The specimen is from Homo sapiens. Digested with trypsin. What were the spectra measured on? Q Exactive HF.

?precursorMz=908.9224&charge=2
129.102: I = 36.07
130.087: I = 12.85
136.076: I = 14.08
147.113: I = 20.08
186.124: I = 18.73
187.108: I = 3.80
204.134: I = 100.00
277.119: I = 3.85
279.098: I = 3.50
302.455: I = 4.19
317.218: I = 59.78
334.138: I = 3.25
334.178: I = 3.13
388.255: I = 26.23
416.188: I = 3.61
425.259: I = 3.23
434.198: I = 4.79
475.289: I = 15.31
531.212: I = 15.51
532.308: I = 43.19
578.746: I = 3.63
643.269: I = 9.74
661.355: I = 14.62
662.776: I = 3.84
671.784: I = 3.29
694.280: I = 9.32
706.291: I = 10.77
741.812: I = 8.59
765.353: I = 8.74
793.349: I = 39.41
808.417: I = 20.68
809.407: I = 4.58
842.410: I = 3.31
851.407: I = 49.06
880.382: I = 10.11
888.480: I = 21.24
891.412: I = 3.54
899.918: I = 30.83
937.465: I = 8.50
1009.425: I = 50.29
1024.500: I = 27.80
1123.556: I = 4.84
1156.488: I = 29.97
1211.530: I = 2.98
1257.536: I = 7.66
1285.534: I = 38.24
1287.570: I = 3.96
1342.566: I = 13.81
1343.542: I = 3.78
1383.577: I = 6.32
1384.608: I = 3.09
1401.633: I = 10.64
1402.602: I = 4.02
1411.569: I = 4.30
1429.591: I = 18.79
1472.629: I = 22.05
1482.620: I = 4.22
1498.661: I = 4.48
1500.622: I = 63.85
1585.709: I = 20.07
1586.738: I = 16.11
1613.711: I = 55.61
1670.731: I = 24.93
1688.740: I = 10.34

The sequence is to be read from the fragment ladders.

Precursor (2+) at m/z 908.9224: neutral mass 1815.830 Da.

From the C-terminus, the y series, with water plus one proton (19.018) as its origin:
y1 147.113: +128.095 = K
y2 204.134: +57.021 = G
y3 317.218: +113.084 = L/I
y4 388.255: +71.037 = A
y5 475.289: +87.034 = S
y6 532.308: +57.019 = G
y7 661.355: +129.047 = E
y8 808.417: +147.062 = F
y9 937.465: +129.048 = possibly E
y10 1024.500: +87.035 = S
y11 1123.556: +99.056 = V
Remainder from the last y ion to MH+: 693.28 = residues left unassigned

The b series is read from the N-terminus and starts from a proton (1.007):
b(n) 416.188: +415.181 = residues left unassigned
b(n) 531.212: +115.024 = D
b(n) 694.280: +163.068 = Y
b(n) 793.349: +99.069 = V
b(n) 880.382: +87.033 = S
b(n) 1009.425: +129.043 = possibly E
b(n) 1156.488: +147.063 = F
b(n) 1285.534: +129.046 = E
b(n) 1342.566: +57.032 = G
b(n) 1429.591: +87.025 = S
b(n) 1500.622: +71.031 = A
b(n) 1613.711: +113.089 = L/I
b(n) 1670.731: +57.020 = G
From the last b ion to the whole peptide (MH+ - H2O): 128.10 = K

The steps fix <415.181>DYVS<129.043>FEGSALGK, where a mass stands for residues that they leave open. Leu and Ile weigh the same, so both are written L.

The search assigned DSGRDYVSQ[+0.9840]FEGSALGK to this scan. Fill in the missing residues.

The gap of 415.181 is DSGR, calculated 415.182.
The gap of 129.043 is Q[+0.9840], calculated 129.043.
Peptide mass: 1815.828 Da (calculated).

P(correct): 0.99
What each peak is: 129.102 = y1-H2O, 130.087 = y1-NH3, 136.076 = imm. Y, 147.113 = y1, 186.124 = y2-H2O, 187.108 = y2-NH3, 204.134 = y2, 277.119 = internal-Q[+0.9840]F, 279.098 = internal-DY, 317.218 = y3, 334.138 = internal-FEG, 388.255 = y4, 416.188 = b4, 475.289 = y5, 531.212 = b5, 532.308 = y6, 578.746 = b10^2+, 643.269 = b11^2+, 661.355 = y7, 662.776 = b12-H2O^2+, 671.784 = b12^2+, 694.280 = b6, 706.291 = b13-H2O^2+, 741.812 = b14-H2O^2+, 765.353 = a7, 793.349 = b7, 808.417 = y8, 842.410 = y16-H2O^2+, 851.407 = y16^2+, 880.382 = b8, 899.918 = precursor-H2O^2+, 937.465 = y9, 1009.425 = b9, 1024.500 = y10, 1123.556 = y11, 1156.488 = b10, 1257.536 = a11, 1285.534 = b11, 1342.566 = b12, 1411.569 = b13-H2O, 1429.591 = b13, 1472.629 = a14, 1482.620 = b14-H2O, 1500.622 = b14, 1585.709 = a15, 1613.711 = b15, 1670.731 = b16